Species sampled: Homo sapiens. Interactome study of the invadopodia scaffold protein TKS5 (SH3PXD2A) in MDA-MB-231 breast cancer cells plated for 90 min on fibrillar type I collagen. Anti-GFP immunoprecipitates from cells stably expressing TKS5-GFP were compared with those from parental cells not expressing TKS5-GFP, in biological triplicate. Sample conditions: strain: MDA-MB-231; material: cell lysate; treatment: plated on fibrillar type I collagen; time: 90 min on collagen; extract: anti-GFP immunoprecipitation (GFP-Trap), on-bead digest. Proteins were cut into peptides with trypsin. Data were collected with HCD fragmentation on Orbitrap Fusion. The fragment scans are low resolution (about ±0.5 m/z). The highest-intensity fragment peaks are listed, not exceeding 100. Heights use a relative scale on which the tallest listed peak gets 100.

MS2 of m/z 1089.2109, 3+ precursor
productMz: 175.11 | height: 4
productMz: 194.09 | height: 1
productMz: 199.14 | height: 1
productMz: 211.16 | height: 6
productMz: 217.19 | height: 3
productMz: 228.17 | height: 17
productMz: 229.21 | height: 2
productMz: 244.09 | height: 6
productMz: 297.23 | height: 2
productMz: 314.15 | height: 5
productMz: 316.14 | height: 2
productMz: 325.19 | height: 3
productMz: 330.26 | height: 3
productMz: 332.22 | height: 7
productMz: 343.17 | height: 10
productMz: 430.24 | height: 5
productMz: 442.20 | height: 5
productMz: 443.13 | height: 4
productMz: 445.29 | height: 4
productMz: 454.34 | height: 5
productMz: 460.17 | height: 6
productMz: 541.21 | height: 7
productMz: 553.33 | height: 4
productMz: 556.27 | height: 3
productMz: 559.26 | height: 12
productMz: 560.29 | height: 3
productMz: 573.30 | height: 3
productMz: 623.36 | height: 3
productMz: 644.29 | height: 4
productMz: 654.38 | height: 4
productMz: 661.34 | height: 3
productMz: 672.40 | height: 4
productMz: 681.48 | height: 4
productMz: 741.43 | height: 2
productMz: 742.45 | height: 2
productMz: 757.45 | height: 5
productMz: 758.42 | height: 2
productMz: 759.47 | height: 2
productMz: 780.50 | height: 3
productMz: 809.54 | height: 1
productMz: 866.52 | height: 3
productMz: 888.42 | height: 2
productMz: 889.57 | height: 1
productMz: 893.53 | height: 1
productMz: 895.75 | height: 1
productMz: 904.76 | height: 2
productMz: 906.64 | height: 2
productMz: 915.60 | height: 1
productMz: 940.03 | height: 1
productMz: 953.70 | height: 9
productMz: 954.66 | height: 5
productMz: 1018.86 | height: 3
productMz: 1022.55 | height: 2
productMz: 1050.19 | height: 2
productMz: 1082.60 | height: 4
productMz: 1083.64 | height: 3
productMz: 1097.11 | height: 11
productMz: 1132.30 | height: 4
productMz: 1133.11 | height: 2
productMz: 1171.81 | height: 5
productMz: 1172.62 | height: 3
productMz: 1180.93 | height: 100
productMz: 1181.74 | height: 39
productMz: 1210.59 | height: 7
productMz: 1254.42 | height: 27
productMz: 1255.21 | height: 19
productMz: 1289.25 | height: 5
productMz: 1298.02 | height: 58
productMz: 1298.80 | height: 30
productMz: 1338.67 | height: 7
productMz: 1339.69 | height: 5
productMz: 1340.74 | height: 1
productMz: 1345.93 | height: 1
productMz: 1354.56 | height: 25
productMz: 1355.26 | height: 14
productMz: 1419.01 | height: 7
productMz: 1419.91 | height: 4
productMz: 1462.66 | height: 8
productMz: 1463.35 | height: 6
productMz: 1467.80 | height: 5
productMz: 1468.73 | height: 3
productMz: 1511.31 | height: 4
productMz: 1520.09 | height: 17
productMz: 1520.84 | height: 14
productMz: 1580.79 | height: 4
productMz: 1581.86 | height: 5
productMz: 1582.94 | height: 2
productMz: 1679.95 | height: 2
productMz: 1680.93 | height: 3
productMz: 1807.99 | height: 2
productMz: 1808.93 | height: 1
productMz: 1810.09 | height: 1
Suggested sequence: VQDSEISFPAGVEVQVLEKQESGWWYVR - near certain
PTMs: none | Explained intensity: 58% | Cleavages seen: 18 of 27 | Protein match: SH3 and PX domain-containing protein 2A (SH3PXD2A, Q5TCZ1) | Position in protein: 854-881 | Organism: Homo sapiens | Measured neutral mass: 3264.611 Da
Peak assignments: 175.11: y1 | 623.36: y4 | 866.52: y6 | 1082.60: y8 | 1210.59: y9 | 1338.67: y10 | 1467.80: y11 | 1580.79: y12 | 1679.95: y13 | 1807.99: y14 | 1132.30: y19 2+ | 1180.93: y20 2+ | 1254.42: y21 2+ | 1298.02: y22 2+ | 1354.56: y23 2+ | 1419.01: y24 2+ | 1462.66: y25 2+ | 1520.09: y26 2+ | 228.17: b2 | 343.17: b3 | 430.24: b4 | 559.26: b5 | 672.40: b6 | 759.47: b7 | 211.16: b2-NH3 | 325.19: b3-H2O | 541.21: b5-H2O | 654.38: b6-H2O | 888.42: b8-H2O | 953.70: y15 2+ or y7 | 560.29: b5 isotope | 889.57: b8-H2O isotope | 1339.69: y10 isotope | 1468.73: y11 isotope | 1680.93: y13 isotope | 1808.93: y14 isotope